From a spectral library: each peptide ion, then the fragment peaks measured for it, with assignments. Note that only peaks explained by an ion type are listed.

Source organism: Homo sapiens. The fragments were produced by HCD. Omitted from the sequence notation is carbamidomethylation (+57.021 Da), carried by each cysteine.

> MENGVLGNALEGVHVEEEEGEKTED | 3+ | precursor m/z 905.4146
1092.5118 -> 100 "y20++";
1035.9666 -> 81 "y19++";
233.0964 -> 34 "a2";
271.1414 -> 34 "internal-NGV";
261.0912 -> 33 "b2";
432.1560 -> 27 "b4";
503.2284 -> 25 "a5";
1430.5986 -> 24 "y12";
1026.9629 -> 22 "y19-H2O++";
950.4393 -> 20 "y17++";
1083.5034 -> 20 "y20-H2O++";
1007.4562 -> 18 "y18++";
172.0724 -> 18 "internal-NG";
1227.5696 -> 17 "y23++";
1219.0685 -> 17 "y23-NH3++";
375.1357 -> 16 "b3";
1586.6901 -> 16 "y14";
315.1678 -> 16 "internal-GEK";
1170.5566 -> 15 "y22++";
1142.0500 -> 14 "y21++";
492.2328 -> 14 "y4";
531.2226 -> 13 "b5";
1194.4778 -> 12 "y10";
514.2004 -> 12 "b5-NH3";
213.0876 -> 12 "internal-TE-H2O";
678.2944 -> 10 "y6";
1293.5350 -> 9 "y11";
627.2832 -> 8 "b6-NH3";
231.0985 -> 8 "internal-TE";
858.3748 -> 8 "y15++"
Est. probability: 0.99

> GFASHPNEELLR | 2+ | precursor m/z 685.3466
870.4669 -> 100 "y7";
110.0715 -> 43 "immonium H";
175.1188 -> 24 "y1";
205.0969 -> 16 "b2";
472.2295 -> 15 "a5";
177.1021 -> 13 "a2";
120.0809 -> 12 "immonium F";
225.0979 -> 12 "internal-SH";
500.2244 -> 9 "b5";
1007.5291 -> 9 "y8";
482.2136 -> 9 "b5-H2O";
504.2675 -> 8 "y8++";
1094.5602 -> 8 "y9";
288.2026 -> 7 "y2";
495.2625 -> 6 "y8-H2O++";
773.4183 -> 5 "y6";
276.1310 -> 5 "b3";
197.1032 -> 5 "internal-SH-CO";
102.0552 -> 5 "immonium E";
158.0921 -> 4 "y1-NH3";
1165.6047 -> 4 "y10";
435.7373 -> 4 "y7++";
853.4452 -> 4 "y7-NH3";
401.2866 -> 4 "y3";
530.3316 -> 4 "y4";
547.7829 -> 3 "y9++";
676.3400 -> 3 "prec-H2O++";
212.1026 -> 3 "internal-PN";
296.1338 -> 3 "internal-ASH";
470.1914 -> 3 "internal-PNEE";
219.1128 -> 3 "internal-FA";
659.3708 -> 3 "y5";
159.0763 -> 3 "internal-AS"
Est. probability: 0.99

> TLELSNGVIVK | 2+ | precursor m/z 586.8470
187.1439 -> 100 "a2";
215.1388 -> 37 "b2";
958.5561 -> 35 "y9";
716.4295 -> 22 "y7";
173.1282 -> 19 "internal-LS-CO";
829.5133 -> 17 "y8";
201.1232 -> 12 "internal-LS";
344.1808 -> 12 "b3";
147.1126 -> 10 "y1";
359.2647 -> 9 "y3";
102.0553 -> 8 "immonium E";
246.1808 -> 6 "y2";
183.1126 -> 6 "internal-LS-H2O";
629.3970 -> 6 "y6";
243.1334 -> 6 "internal-LE";
129.1023 -> 5 "y1-H2O";
358.1727 -> 5 "internal-SNGV";
130.0863 -> 5 "y1-NH3";
940.5426 -> 4 "y9-H2O";
197.1283 -> 4 "b2-H2O";
515.3557 -> 4 "y5"
Est. probability: 0.99

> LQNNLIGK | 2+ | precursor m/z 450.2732
658.3937 -> 100 "y6";
204.1360 -> 48 "y2";
769.4268 -> 47 "y7-NH3";
342.1800 -> 38 "internal-NNL";
242.1516 -> 29 "b2";
786.4526 -> 28 "y7";
317.2212 -> 26 "y3";
225.1250 -> 20 "b2-NH3";
129.1034 -> 17 "y1-H2O";
229.0947 -> 17 "internal-NN";
453.2129 -> 16 "b4-NH3";
641.3665 -> 12 "y6-NH3";
470.2401 -> 12 "b4";
544.3503 -> 10 "y5";
147.1139 -> 10 "y1";
455.2647 -> 9 "internal-NNLI";
566.3002 -> 8 "b5-NH3";
430.3065 -> 7 "y4";
186.1252 -> 7 "y2-H2O";
583.3234 -> 7 "b5";
393.7299 -> 7 "y7++";
442.2599 -> 5 "prec-NH3++ isotope";
441.7579 -> 5 "prec-NH3++";
243.1115 -> 4 "internal-QN";
130.0871 -> 3 "y1-NH3";
187.1093 -> 3 "y2-NH3";
452.2305 -> 3 "b4-H2O";
171.1143 -> 2 "internal-IG";
214.1558 -> 2 "a2"
Est. probability: 0.99